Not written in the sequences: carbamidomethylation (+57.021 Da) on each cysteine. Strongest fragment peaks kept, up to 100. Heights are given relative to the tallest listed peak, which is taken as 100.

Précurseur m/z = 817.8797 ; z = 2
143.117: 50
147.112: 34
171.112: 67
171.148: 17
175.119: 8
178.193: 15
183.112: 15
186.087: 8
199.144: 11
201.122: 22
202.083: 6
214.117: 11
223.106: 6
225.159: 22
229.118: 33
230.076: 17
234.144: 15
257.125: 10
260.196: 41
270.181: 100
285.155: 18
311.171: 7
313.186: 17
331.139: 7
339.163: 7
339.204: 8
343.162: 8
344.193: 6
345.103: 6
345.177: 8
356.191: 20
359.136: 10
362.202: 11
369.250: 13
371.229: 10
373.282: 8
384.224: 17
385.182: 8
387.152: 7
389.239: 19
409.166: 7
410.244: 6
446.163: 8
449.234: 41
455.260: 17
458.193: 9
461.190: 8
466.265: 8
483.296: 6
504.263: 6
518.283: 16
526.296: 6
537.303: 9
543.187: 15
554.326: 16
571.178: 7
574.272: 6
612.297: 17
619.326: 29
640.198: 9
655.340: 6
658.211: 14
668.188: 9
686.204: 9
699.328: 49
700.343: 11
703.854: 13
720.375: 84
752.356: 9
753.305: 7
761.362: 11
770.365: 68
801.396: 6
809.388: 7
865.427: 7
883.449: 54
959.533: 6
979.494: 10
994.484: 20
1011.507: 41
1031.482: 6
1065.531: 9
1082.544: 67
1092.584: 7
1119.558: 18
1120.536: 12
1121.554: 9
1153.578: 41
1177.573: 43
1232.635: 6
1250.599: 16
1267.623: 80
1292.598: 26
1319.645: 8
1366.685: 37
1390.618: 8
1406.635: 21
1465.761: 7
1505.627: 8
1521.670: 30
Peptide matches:
- IDNDGD(-18.01)GFVTTEELK (0.85)
Modifications: dehydration on D6; Monoisotopic mass: 1633.7471 Da; Share of listed intensity explained: 25%; Bonds covered: 11 of 14; Protein match: Reticulocalbin-1 (RCN1, Q15293); Position in protein: 91-105; Species: Homo sapiens; Neutral mass: 1633.745 Da; Order not shown by the fragments: D6-V9
Peak assignments:
147.112	y1
201.122	a2
229.118	b2
260.196	y2
343.162	b3
345.103	int(DND)
359.136	int(GD(-18.01)GF)
371.229	y3-H2O
389.239	y3
458.193	b4
461.190	int(TTEE)
518.283	y4
619.326	y5
720.375	y6
1120.536	y10
1177.573	y11
1292.598	y12
1406.635	y13
1521.670	y14

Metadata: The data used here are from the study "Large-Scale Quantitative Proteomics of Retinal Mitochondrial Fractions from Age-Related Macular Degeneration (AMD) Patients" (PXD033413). Sample origin: Homo sapiens. Sample conditions: material: retinal pigment epithelium, organelle-enriched fraction; clinical group: no AMD (Minnesota Grading System stage 1). Proteolysis was carried out with trypsin. Acquisition was done on Orbitrap Fusion Lumos.